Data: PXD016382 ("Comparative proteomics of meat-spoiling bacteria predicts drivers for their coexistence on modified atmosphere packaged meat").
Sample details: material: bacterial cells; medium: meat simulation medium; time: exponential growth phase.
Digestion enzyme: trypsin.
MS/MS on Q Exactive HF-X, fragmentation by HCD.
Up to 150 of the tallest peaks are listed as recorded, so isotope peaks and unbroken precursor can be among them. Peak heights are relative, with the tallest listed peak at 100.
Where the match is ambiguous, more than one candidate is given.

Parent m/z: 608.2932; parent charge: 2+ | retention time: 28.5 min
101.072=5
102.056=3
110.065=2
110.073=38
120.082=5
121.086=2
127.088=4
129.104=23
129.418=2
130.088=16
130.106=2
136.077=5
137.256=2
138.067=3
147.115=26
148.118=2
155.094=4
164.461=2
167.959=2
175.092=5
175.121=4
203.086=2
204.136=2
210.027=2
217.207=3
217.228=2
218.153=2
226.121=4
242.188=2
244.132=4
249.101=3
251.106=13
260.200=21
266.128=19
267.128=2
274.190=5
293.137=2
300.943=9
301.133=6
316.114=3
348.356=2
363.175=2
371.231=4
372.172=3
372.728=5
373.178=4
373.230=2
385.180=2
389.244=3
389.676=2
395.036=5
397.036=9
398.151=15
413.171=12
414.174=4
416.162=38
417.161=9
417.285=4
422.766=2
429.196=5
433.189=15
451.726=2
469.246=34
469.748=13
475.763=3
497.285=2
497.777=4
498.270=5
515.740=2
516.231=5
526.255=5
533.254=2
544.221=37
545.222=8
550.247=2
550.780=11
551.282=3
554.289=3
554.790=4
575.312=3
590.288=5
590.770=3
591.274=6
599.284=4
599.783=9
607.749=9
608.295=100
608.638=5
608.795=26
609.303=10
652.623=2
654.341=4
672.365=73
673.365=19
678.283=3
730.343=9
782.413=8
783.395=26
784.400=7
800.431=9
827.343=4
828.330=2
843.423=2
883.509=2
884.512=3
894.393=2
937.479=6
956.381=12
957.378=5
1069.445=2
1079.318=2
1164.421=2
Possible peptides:
#1 DYHQPGEEIK [high]
Modified residues: none; Share of listed intensity explained: 74%; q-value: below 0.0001; Precursor neutral mass: 1214.572 Da; Stretches of unproven order: G6-E7
Interpreted peaks:
101.072  Q immonium
102.056  E immonium
110.073  H immonium
129.104  y1-18
130.088  y1-17
130.106  y1-18 iso1
136.077  Y immonium
147.115  y1
148.118  y1 iso1
226.121  int(QP)
242.188  y2-18
251.106  a2
260.200  y2
266.128  int(HQ)
301.133  int(YH)
371.231  y3-18
389.244  y3
398.151  b3-18
413.171  int(PGEE)
414.174  int(PGEE) iso1
416.162  b3
417.161  b3 iso1
429.196  int(YHQ)
469.246  y8^2+
469.748  y8^2+ iso1
526.255  int(PGEEI)
544.221  b4
545.222  b4 iso1
550.780  y9^2+
551.282  y9^2+ iso1
575.312  y5
599.284  prec-18^2+
599.783  prec-17^2+
608.295  prec^2+
608.795  prec^2+ iso1
672.365  y6
673.365  y6 iso1
782.413  y7-18
783.395  y7-17
784.400  y7-17 iso1
800.431  y7
827.343  b7
937.479  y8
956.381  b8
957.378  b8 iso1